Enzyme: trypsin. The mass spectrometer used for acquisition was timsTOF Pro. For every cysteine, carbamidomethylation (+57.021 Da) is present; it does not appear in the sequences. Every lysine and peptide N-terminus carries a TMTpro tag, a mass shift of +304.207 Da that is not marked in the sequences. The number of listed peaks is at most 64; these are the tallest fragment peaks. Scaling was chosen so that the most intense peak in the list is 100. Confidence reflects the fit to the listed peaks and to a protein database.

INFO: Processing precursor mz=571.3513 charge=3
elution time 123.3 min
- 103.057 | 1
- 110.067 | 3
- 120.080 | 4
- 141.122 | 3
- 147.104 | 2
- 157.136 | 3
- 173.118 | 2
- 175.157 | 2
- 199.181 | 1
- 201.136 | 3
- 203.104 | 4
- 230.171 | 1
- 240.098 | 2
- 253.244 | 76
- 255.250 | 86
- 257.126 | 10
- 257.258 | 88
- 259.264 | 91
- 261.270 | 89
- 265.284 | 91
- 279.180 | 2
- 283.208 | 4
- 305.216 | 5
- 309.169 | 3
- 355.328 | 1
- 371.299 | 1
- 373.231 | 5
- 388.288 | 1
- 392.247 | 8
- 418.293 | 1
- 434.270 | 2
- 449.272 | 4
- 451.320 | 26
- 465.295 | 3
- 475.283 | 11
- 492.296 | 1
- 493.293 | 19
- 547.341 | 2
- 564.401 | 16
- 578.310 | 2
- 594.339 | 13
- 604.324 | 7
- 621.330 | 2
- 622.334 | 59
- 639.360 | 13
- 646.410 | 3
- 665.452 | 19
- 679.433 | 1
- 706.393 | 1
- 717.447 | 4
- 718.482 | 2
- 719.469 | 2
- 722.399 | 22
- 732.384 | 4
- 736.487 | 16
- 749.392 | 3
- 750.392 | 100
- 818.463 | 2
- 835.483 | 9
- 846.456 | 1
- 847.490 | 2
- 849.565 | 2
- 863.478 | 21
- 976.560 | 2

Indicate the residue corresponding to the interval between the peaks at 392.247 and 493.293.
A gap of 101.046 fits threonine (T), residue mass 101.048.

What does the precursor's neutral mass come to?
The calculation (m/z − 1.00728) × 3 returns 1711.032 Da.

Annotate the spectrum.
y1 at 451.320; y2 at 564.401; y3 at 665.452; y4 at 736.487; y5 at 849.565; b1 at 392.247; b2 at 493.293; b3 at 622.334; b4 at 750.392; b5 at 863.478; b6 at 976.560; y4-H2O at 718.482; y4-NH3 at 719.469; b2-H2O at 475.283; b3-H2O at 604.324; b4-H2O at 732.384; b5-NH3 at 846.456; a2 at 465.295; a3 at 594.339; a4 at 722.399; a5 at 835.483; whole tag at 305.216

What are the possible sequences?
STEQILATLK - very high, 99%